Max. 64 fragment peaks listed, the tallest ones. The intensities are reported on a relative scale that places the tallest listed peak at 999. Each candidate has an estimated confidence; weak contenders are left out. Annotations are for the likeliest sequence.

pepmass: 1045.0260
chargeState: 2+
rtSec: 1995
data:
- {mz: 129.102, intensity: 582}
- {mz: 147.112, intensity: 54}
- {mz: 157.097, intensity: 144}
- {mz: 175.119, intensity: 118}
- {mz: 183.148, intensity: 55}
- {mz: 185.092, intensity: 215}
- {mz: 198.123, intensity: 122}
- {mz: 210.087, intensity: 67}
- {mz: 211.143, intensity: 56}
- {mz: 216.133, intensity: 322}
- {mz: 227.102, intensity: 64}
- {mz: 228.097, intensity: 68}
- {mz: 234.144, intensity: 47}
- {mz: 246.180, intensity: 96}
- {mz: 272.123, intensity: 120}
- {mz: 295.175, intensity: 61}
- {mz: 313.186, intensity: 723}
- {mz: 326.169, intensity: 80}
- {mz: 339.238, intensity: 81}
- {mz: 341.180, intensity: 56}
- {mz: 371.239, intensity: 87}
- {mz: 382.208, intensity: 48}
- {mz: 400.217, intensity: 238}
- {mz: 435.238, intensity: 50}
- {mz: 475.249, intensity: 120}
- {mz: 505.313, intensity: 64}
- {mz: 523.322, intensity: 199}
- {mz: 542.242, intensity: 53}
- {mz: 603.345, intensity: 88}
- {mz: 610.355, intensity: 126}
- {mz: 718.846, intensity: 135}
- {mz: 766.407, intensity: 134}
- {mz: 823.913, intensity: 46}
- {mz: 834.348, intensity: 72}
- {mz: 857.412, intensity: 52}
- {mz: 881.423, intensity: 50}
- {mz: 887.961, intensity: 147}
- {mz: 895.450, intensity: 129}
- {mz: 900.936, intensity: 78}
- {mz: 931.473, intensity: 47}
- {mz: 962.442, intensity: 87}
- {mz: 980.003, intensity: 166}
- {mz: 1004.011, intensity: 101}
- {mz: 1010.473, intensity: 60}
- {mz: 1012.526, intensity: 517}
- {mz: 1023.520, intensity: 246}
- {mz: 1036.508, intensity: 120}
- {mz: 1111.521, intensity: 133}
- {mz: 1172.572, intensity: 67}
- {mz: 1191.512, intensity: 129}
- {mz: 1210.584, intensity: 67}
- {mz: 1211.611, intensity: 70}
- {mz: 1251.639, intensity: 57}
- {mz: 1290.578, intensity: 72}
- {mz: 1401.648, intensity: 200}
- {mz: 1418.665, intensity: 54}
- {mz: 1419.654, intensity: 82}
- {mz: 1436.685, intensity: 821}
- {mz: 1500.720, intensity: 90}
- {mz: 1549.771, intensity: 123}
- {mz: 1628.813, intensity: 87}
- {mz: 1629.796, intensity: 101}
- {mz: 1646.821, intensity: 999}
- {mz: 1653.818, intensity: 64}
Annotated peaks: 147.11 [y(1)+ +K]; 246.18 [y(2)+ +V]; 475.25 [y(4)+ +ND]; 603.35 [y(5)+ +K]; 766.41 [y(6)+ +Y]; 895.45 [y(7)+ +E]; 1010.47 [y(8)+ +D]; 1111.52 [y(9)+ +T]; 1210.58 [y(10)+ +V]; 1436.69 [y(12)+ +PE]; 718.85 [y(12)++]; 1549.77 [y(13)+ +L]; 1646.82 [y(14)+ +P]; 823.91 [y(14)++]; 887.96 [y(15)++ +K]; 931.47 [y(16)++ +S]; 980.00 [y(17)++ +P]; 228.10 [b(2)+ +(+43.01)-SP]; 129.10 [y(1)-H2O+]; 1418.67 [y(12)-H2O+]; 1419.65 [y(12)-NH3+]; 1628.81 [y(14)-H2O+]; 1629.80 [y(14)-NH3+]; 210.09 [b(2)-H2O+]; 1036.51 [parent-NH3++]; 157.10 [internal PS-CO]; 183.15 [internal PL-CO]; 185.09 [internal PS]; 198.12 [internal SK-H2O]; 211.14 [internal PL]; 216.13 [internal SK]; 227.10 [internal PE]; 295.18 [internal PSK-H2O]; 313.19 [internal PSK]; 326.17 [internal PEV]; 339.24 [internal KPL]; 523.32 [internal PSKPL]; 542.24 [internal PEVTD]
Likeliest peptide: (+43.01)-SPSKPLPEVTDEYKNDVK
Certainty: near certain
PTMs: carbamylation on the N-terminus
Elemental formula: C91H145N23O33
Calculated monoisotopic mass: 2088.0375 Da
Precursor error: -0.0 ppm
Protein: Lupus La protein (SSB, P05455)
Protein positions: 92-109
Residues whose order the peaks leave open: P7-E8, N15-D16

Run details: In terms of species, the sample is from Homo sapiens. The sample: clinical group: histologically normal; time: fetal; material: testis; extract: basic reversed-phase peptide fractionation; method: basic reversed-phase fractionation, LTQ Orbitrap Elite; fraction: 29. Protease for the digest: trypsin. Fragmented by HCD.